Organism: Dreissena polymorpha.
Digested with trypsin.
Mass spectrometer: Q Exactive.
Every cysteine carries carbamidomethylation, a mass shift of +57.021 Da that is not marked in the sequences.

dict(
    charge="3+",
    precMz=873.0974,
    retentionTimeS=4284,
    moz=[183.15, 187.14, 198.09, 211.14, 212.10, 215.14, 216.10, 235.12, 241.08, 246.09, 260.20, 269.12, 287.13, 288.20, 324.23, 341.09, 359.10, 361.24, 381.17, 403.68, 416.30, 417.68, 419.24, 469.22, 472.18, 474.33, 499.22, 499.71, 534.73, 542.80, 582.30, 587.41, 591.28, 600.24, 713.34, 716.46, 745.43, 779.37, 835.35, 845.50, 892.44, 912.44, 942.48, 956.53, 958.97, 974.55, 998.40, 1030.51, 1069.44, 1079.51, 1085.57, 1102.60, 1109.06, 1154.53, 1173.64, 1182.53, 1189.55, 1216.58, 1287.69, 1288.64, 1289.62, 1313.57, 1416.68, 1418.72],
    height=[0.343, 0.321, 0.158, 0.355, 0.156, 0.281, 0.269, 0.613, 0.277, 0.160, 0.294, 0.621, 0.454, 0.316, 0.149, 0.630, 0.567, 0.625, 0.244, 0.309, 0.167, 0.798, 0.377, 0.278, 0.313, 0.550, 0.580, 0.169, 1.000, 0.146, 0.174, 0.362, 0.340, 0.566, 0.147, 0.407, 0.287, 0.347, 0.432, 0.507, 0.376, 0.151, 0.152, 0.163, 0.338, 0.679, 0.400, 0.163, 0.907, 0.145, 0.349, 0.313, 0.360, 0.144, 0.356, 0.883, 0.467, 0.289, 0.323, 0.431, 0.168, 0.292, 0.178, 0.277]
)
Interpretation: QSCIEPHYAIMNAQEEELLTIK (confidence 0.99)
Chemical formula: C113H181N29O38S2 | Bonds covered: 12 of 21 | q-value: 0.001 | Protein match: Phospholipid scramblase (DPMN_157694, A0A9D4ILA2) | Residues: 204-225 | Protein's organism: Dreissena polymorpha | Observed mass: 2616.270 Da | Order not fixed by the main ion series: Q1-S2, C3-I10, I21-K22
Peak assignments:
187.14: int(LT-28)
198.09: b2-18
215.14: int(LT)
216.10: b2
235.12: int(PH)
246.09: int(MN)
260.20: y2
359.10: b3-17
361.24: y3
417.68: b7-18^2
469.22: int(PHYA)
472.18: b4-17
474.33: y4
499.22: b8-18^2
499.71: b8-17^2
534.73: b9-18^2
542.80: y9-18^2
582.30: int(PHYAI)
587.41: y5
591.28: b10-18^2
600.24: b5-18
716.46: y6
835.35: b7-17
845.50: y7
956.53: y8-18
974.55: y8
998.40: b8-17
1069.44: b9-17
1085.57: y9-17
1102.60: y9
1173.64: y10
1182.53: b10-17
1287.69: y11
1313.57: b11-17
1418.72: y12